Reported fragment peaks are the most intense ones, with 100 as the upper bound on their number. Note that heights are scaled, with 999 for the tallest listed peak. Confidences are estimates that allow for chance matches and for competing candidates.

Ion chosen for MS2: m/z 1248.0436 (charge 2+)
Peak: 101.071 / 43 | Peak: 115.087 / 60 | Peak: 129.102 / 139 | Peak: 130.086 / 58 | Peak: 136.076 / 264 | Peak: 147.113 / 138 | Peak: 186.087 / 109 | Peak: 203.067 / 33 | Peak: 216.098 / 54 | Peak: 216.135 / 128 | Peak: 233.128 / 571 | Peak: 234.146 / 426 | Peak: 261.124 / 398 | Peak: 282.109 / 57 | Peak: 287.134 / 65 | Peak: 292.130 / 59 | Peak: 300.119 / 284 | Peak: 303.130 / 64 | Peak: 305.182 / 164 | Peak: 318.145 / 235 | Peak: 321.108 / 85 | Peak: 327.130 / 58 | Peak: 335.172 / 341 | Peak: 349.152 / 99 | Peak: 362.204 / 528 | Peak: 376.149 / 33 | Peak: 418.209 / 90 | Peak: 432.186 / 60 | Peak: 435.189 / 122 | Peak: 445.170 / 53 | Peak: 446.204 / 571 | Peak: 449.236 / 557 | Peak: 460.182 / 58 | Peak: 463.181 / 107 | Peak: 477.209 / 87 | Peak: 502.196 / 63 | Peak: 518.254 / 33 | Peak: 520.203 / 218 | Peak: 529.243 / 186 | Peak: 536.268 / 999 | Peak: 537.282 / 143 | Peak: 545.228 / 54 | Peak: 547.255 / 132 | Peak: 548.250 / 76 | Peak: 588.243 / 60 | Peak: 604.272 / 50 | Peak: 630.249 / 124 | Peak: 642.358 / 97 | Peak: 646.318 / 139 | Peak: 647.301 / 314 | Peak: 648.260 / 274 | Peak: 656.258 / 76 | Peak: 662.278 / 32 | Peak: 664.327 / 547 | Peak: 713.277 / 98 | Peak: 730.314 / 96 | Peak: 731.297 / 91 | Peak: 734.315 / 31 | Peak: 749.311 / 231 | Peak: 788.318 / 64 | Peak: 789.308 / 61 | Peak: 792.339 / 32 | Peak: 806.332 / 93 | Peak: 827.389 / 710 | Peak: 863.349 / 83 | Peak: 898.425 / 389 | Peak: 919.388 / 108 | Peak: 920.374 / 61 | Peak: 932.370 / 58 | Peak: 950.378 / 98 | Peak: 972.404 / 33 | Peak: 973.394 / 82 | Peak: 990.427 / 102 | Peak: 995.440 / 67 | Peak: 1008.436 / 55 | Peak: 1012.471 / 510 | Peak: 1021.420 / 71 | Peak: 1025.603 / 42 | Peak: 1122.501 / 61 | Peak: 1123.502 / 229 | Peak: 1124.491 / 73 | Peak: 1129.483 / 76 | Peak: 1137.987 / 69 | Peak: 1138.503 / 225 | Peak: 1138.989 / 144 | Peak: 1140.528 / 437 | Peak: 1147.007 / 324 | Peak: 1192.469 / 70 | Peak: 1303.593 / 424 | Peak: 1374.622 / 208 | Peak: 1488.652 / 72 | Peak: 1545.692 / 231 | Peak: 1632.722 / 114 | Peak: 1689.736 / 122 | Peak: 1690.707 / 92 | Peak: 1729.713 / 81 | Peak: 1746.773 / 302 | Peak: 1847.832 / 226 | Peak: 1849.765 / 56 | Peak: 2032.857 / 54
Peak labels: 147.113 y1 +K; 234.146 y2 +S; 305.182 y3 +A; 362.204 y4 +G; 449.236 y5 +S; 536.268 y6 +S; 664.327 y7 +Q; 827.389 y8 +Y; 898.425 y9 +A; 1012.471 y10 +N; 1140.528 y11 +Q; 1303.593 y12 +Y; 1374.622 y13 +A; 1545.692 y15 +GN; 1632.722 y16 +S; 1689.736 y17 +G; 1746.773 y18 +G; 1847.832 y19 +T; 1147.007 y23++; 203.067 b2 +SD; 300.119 b3 +P; 463.181 b4 +Y; 520.203 b5 +G; 648.260 b6 +Q; 749.311 b7 +T; 806.332 b8 +G; 863.349 b9 +G; 950.378 b10 +S; 129.102 y1-H2O; 130.086 y1-NH3; 216.135 y2-H2O; 518.254 y6-H2O; 646.318 y7-H2O; 647.301 y7-NH3; 995.440 y10-NH3; 1123.502 y11-NH3; 1008.436 y21-NH3++; 1138.503 y23-NH3++; 282.109 b3-H2O; 445.170 b4-H2O; 502.196 b5-H2O; 630.249 b6-H2O; 731.297 b7-H2O; 788.318 b8-H2O; 789.308 b8-NH3; 932.370 b10-H2O; 435.189 a4; 186.087 int(GQ); 216.098 int(QS); 233.128 int(PY-CO); 261.124 int(PY); 287.134 int(GQT); 292.130 int(YQ); 303.130 int(QSS); 318.145 int(PYG); 349.152 int(YGQ); 376.149 int(DPY); 446.204 int(PYGQ); 477.209 int(NAYQ); 547.255 int(PYGQT); 604.272 int(PYGQTG); 101.071 imm Q; 136.076 imm Y
Possible sequences:
- SDPYGQTGGSGNAYQNAYQSSGASK [99%]
Modified residues: none; Theoretical neutral mass: 2494.0633 Da; Error: +3.7 ppm; Matched intensity: 82%; Cleavages seen: 22 of 24; From protein: Protein lingerer (lig, Q86S05); Residues: 694-718; Species: Drosophila melanogaster; Measured neutral mass: 2494.073 Da

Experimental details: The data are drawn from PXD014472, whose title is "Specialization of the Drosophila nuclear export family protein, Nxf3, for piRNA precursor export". Organism of origin: Drosophila melanogaster. Experimental condition: strain: w1118; material: ovary; genotype: wild type (control); time: 3-5 days old; treatment: Nxf3 immunoprecipitation; extract: anti-Nxf3 immunoprecipitate, on-bead trypsin digest. The enzyme used for digestion was trypsin. Acquired on Q Exactive HF with HCD.